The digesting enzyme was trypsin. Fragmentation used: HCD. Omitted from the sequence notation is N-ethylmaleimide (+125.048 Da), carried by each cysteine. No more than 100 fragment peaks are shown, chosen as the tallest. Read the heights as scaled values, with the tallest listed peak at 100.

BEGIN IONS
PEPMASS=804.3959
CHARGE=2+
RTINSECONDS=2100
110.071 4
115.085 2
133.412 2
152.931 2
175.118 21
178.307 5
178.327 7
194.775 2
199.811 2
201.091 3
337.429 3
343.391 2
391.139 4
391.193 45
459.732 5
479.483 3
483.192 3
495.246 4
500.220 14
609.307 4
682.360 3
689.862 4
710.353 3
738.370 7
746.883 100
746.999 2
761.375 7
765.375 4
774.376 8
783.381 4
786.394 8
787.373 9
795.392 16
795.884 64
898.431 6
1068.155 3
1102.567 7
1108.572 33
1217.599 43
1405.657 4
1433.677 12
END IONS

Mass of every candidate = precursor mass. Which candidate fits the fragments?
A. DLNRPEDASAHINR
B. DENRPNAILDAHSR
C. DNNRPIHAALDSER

C

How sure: high, 99%
Fragment assignments: 110.071 = H immonium, 175.118 = y1, 391.193 = y3, 459.732 = b8++, 483.192 = b4-NH3, 495.246 = b9++, 500.220 = b4, 609.307 = b11++, 682.360 = a6, 689.862 = y12++, 710.353 = b6, 738.370 = y13-NH3++, 746.883 = y13++, 761.375 = y7, 795.392 = p-H2O++, 795.884 = p-NH3++, 898.431 = y8, 1102.567 = b10, 1108.572 = y10, 1217.599 = b11, 1433.677 = b13